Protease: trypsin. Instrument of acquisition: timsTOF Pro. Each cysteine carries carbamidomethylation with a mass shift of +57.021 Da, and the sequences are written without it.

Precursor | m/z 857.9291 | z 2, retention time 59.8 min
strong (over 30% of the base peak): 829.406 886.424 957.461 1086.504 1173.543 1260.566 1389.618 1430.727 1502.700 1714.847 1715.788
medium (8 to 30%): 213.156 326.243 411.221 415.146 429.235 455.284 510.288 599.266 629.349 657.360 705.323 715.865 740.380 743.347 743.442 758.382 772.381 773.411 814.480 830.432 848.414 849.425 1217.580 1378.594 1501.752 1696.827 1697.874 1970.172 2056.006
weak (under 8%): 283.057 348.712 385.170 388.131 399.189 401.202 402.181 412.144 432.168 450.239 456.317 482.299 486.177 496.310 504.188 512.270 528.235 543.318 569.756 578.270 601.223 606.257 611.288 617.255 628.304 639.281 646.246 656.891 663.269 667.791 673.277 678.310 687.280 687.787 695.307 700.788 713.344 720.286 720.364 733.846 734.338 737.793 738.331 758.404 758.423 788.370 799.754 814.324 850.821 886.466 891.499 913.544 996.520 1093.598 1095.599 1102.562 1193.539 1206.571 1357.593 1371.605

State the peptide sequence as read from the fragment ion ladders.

The precursor, m/z 857.9291 with charge state 2+, has neutral mass 1713.844 Da.

The y ions, taken from the C-terminus, build up from water plus a proton (19.018):
y(n) 411.221: +392.203 = a gap, not read here
y(n) 510.288: +99.067 = V
y(n) 657.360: +147.072 = F
y(n) 772.381: +115.021 = D
y(n) 829.406: +57.025 = G
y(n) 886.424: +57.018 = G
y(n) 957.461: +71.037 = A
y(n) 1086.504: +129.043 = E
y(n) 1173.543: +87.039 = S
y(n) 1260.566: +87.023 = S
y(n) 1389.618: +129.052 = E
y(n) 1502.700: +113.082 = L/I
Mass difference, last y ion to MH+: 212.15 = perhaps L/I + V (order unknown)

Series: b; read from: N-terminus; start: a proton (1.007):
b2 213.156: +212.149 = perhaps L/I + V (order unknown)
b3 326.243: +113.087 = L/I
b4 455.284: +129.041 = E
b6 629.349: +174.065 = a mass that would fit S + S
b7 758.382: +129.033 = E

These singly charged ions give only part of the sequence: (212.149 Da)LESSEAGGDFV(392.203 Da). L = Leu or Ile.

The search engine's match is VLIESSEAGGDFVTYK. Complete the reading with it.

Gap 212.149 -> VL (212.152)
Gap 392.203 -> TYK (392.206)
Total: 1713.846 Da calculated, 1713.844 Da from the precursor.

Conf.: high
Identified fragments:
213.156	b2
326.243	b3
411.221	y3
455.284	b4
510.288	y4
578.270	y11-H2O++
629.349	b6
657.360	y5
695.307	y13++
740.380	b7-H2O
743.347	y14-NH3++
758.382	b7
772.381	y6
829.406	y7
849.425	precursor-NH3++
886.424	y8
957.461	y9
1086.504	y10
1173.543	y11
1260.566	y12
1371.605	y13-H2O
1389.618	y13
1502.700	y14
1714.847	precursor